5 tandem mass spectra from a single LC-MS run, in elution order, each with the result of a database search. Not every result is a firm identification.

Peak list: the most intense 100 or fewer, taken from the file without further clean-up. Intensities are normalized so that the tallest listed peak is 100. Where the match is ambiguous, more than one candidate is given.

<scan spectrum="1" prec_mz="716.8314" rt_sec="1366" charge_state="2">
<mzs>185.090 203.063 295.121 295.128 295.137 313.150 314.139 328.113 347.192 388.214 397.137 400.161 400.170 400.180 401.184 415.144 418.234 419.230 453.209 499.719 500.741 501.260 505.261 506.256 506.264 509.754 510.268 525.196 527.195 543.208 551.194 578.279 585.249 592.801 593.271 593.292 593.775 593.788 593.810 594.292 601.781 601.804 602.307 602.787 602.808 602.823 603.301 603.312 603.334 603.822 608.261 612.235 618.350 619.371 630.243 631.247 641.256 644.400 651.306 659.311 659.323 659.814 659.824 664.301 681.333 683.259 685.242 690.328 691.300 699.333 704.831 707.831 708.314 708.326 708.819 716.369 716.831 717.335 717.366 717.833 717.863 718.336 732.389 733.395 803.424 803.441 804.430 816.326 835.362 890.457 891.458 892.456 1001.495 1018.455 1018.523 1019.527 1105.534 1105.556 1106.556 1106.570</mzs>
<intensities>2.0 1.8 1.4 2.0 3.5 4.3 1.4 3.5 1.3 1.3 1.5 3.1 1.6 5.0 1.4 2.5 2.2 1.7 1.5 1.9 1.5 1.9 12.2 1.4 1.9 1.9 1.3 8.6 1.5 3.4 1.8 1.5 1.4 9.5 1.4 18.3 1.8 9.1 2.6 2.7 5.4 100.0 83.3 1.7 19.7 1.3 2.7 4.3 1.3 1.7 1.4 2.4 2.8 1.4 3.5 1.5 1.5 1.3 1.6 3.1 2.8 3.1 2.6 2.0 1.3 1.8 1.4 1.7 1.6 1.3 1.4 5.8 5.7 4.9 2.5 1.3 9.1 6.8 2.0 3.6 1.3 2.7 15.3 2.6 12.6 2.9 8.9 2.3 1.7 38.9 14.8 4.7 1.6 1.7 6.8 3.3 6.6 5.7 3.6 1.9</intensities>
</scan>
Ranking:
#1 DDPSQSANLSAEAK - 0.75
Fragment matches: a2 (203.063); internal PSQ (313.150); b3 (328.113); y3 (347.192); b4-H2O (397.137); b4 (415.144); y4 (418.234); y10-NH3^2 (501.260); y5 (505.261); y5+i (506.264); b5-H2O (525.196); b5 (543.208); y12-H2O^2 (592.801); y12-NH3^2 (593.292); y12^2 (601.804); y12^2+i (602.307); y12^2+2i (602.808); y12^2+3i (603.312); b6-H2O (612.235); y6 (618.350); b6 (630.243); b6+i (631.247); y13^2 (659.323); y13^2+i (659.824); b7-H2O (683.259); precursor-H2O^2 (707.831); precursor-NH3^2 (708.314); precursor-H2O^2+i (708.326); precursor-NH3^2+i (708.819); precursor^2 (716.831); precursor^2+i (717.335); precursor^2+2i (717.833); precursor^2+3i (718.336); y7 (732.389); y7+i (733.395); y8 (803.424); y8+i (804.430); y9 (890.457); y9+i (891.458); y9+2i (892.456); y10-NH3 (1001.495); y10 (1018.523); y10+i (1019.527); y11 (1105.556); y11+i (1106.556)

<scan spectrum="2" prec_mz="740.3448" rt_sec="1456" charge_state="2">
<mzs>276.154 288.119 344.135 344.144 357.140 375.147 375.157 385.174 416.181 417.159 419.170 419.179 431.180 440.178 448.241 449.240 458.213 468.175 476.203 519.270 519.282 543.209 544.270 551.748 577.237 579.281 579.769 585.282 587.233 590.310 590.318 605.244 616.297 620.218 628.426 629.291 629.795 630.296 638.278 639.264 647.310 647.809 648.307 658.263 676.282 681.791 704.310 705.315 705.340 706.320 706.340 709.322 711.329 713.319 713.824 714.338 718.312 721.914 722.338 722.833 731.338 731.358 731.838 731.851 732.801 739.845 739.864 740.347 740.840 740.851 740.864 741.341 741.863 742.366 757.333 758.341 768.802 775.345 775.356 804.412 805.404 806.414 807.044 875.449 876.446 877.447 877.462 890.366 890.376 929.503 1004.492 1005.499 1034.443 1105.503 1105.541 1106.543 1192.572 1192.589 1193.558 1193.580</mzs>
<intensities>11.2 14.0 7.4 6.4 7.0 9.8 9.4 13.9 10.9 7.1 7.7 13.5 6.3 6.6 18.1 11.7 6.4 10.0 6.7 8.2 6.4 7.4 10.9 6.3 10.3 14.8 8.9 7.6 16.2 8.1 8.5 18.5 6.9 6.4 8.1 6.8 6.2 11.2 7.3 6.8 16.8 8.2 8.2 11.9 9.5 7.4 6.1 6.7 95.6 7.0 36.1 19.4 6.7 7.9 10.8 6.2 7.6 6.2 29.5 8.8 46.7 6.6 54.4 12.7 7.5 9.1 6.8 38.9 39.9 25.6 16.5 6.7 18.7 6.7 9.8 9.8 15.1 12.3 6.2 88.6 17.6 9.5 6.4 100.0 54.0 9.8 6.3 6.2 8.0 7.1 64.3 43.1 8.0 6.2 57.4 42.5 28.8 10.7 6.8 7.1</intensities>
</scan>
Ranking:
#1 GETSTEAVDAATAEK - 0.75
Fragment matches: y2 (276.154); b3 (288.119); b4-H2O (357.140); b4 (375.147); internal ETST (419.179); y4 (448.241); b5 (476.203); y5 (519.282); y11-H2O^2 (544.270); b6-H2O (587.233); y6 (590.318); b6 (605.244); y13^2 (647.310); y13^2+i (647.809); y13^2+2i (648.307); b7-H2O (658.263); b7 (676.282); y7 (705.340); y7+i (706.340); precursor-H2O^2 (731.338); precursor-NH3^2 (731.838); precursor^2 (740.347); precursor^2+i (740.851); b8-H2O (757.333); b8 (775.345); y8 (804.412); y9 (875.449); y9+i (876.446); y9+2i (877.447); b9 (890.376); y10 (1004.492); y10+i (1005.499); y11 (1105.541); y11+i (1106.543); y12 (1192.572); y12+i (1193.580)

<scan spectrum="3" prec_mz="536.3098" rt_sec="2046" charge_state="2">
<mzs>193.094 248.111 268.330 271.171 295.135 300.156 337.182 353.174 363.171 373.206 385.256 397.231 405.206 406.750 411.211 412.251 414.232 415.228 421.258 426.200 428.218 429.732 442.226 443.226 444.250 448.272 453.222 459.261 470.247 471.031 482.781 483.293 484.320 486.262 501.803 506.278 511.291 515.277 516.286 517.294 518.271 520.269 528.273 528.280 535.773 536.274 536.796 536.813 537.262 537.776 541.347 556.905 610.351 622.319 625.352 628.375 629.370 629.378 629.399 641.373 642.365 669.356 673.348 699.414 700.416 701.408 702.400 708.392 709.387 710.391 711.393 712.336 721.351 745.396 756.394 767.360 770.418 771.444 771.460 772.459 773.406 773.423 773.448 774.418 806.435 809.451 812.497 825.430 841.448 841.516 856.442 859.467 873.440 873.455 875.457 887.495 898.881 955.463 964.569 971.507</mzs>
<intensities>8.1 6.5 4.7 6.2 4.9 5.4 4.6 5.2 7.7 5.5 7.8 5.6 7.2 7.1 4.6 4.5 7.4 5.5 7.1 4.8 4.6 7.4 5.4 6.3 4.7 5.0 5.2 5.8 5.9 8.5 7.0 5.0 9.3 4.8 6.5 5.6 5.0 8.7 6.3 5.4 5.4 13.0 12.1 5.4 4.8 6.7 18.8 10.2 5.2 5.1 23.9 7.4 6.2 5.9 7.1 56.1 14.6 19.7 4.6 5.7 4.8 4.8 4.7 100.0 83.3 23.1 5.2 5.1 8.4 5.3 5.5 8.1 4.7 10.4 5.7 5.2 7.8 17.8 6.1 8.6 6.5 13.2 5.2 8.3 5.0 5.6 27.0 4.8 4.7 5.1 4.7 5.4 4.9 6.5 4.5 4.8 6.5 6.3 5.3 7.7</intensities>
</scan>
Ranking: no peptide assigned

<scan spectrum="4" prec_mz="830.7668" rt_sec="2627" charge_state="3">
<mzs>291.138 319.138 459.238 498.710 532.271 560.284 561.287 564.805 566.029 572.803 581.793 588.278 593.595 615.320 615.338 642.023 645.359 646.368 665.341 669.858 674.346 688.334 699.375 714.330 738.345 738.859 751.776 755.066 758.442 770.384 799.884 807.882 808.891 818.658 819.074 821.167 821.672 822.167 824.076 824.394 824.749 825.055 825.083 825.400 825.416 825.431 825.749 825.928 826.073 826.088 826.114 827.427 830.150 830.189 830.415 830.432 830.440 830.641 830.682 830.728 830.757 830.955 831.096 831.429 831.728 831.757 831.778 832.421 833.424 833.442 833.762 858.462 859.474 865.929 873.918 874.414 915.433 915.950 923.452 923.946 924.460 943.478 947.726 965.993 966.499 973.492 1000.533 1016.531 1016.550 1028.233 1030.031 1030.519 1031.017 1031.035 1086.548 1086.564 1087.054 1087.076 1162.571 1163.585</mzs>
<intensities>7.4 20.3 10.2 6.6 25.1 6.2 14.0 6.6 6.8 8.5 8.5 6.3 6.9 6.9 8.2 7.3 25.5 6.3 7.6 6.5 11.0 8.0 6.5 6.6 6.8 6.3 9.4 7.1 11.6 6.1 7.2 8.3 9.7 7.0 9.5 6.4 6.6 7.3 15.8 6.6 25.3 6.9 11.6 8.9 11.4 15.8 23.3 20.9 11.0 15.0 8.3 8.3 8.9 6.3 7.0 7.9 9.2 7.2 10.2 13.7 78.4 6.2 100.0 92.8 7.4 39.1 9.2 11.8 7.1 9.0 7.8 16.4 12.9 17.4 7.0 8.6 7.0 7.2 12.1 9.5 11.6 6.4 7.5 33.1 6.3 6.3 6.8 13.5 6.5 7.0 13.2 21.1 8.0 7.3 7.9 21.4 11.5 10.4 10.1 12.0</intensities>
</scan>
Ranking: no peptide assigned

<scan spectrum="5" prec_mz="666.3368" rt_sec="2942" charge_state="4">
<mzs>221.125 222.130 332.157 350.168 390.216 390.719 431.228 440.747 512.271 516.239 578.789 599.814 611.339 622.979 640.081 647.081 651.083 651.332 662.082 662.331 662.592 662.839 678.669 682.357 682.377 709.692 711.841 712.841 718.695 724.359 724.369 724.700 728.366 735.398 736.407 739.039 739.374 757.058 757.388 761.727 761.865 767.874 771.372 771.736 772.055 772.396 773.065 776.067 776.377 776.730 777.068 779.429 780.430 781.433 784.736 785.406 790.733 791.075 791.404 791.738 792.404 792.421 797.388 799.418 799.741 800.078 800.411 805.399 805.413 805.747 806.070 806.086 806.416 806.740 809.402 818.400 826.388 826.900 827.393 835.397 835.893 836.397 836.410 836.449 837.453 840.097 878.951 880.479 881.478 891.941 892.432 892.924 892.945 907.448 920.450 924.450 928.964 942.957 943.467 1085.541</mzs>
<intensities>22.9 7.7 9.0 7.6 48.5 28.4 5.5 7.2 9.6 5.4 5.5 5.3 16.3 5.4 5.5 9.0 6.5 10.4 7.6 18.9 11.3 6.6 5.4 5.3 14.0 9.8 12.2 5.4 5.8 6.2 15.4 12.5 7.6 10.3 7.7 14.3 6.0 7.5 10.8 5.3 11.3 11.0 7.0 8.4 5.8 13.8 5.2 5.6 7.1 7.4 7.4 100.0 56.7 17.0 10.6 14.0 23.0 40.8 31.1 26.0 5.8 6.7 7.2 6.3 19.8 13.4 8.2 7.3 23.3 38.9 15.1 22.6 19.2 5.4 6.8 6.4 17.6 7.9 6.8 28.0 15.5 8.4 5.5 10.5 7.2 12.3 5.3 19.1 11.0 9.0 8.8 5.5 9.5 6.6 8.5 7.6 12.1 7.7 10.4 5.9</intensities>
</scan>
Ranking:
#1 TFTVTEKPEVIDASELTPAVTTYK with a sodium ion in place of a proton (+21.982 Da); the site is not settled - 0.40
Fragment matches: a2 (221.125); a2+i (222.130); b3-H2O (332.157); b3 (350.168); y7^2 (390.216); y7^2+i (390.719); b4-H2O (431.228); y8^2 (440.747); y4 (512.271); y5 (611.339); precursor-NH3^4 (662.082); precursor-NH3^4+i (662.331); y6 (682.377); b14-H2O^2 (761.865); y21^3 (771.736); y7 (779.429); y7+i (780.430); y7+2i (781.433); y22^3 (805.413); y22^3+i (805.747); y22^3+2i (806.086); y22^3+3i (806.416); b15-H2O^2 (826.388); b15^2 (835.397); b15^2+i (835.893); b15^2+2i (836.397); y8 (880.479); y8+i (881.478); b16^2 (891.941)

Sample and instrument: The sample was obtained from Candidatus Lokiarchaeum ossiferum. Sample details: material: formaldehyde-crosslinked cell lysate; treatment: anti-Lokiactin antibody pull-down; extract: immunoprecipitation, on-bead digest. Peptides were produced with trypsin as the protease. For these measurements the instrument was timsTOF HT.